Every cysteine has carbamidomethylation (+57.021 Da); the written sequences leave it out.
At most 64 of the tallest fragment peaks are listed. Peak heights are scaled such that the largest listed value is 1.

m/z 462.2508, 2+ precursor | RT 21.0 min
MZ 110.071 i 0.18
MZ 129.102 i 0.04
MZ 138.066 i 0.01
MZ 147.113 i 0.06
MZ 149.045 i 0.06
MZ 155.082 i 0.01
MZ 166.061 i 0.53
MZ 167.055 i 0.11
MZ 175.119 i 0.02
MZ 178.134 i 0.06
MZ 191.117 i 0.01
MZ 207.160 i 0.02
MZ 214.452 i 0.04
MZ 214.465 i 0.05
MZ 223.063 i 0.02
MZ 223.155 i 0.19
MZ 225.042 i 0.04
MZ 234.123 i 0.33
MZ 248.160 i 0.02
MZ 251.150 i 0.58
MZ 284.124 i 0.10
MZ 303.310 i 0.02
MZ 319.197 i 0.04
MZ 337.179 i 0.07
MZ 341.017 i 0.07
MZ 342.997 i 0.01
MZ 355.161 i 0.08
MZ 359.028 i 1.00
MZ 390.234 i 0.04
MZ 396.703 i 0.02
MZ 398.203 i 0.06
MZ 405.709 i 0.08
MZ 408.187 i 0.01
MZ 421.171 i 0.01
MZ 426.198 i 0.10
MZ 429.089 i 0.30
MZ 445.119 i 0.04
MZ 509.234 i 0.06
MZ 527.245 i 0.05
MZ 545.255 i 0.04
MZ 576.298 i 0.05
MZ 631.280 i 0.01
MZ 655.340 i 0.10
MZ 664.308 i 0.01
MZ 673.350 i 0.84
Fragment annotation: 147.113 -> y1 +K, 248.160 -> y2 +T, 319.197 -> y3 +A, 390.234 -> y4 +A, 576.298 -> y6 +GE, 673.350 -> y7 +P, 337.179 -> y7²⁺, 405.709 -> y8²⁺ +H, 251.150 -> b2 +IH, 129.102 -> y1-H2O, 655.340 -> y7-H2O, 396.703 -> y8-H2O²⁺, 223.155 -> a2, 155.082 -> PG internal, 284.124 -> PGE internal, 355.161 -> PGEA internal, 426.198 -> PGEAA internal, 527.245 -> PGEAAT internal, 110.071 -> immonium H
Proposed peptide: IHPGEAATK (very high)
Theoretical neutral mass: 922.4872 Da
Precursor error: -0.2 ppm
Matched intensity: 48%
Measured neutral mass: 922.487 Da
Stretches of unproven order: G4-E5

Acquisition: The enzyme used for digestion was trypsin. MS used: Q Exactive HF.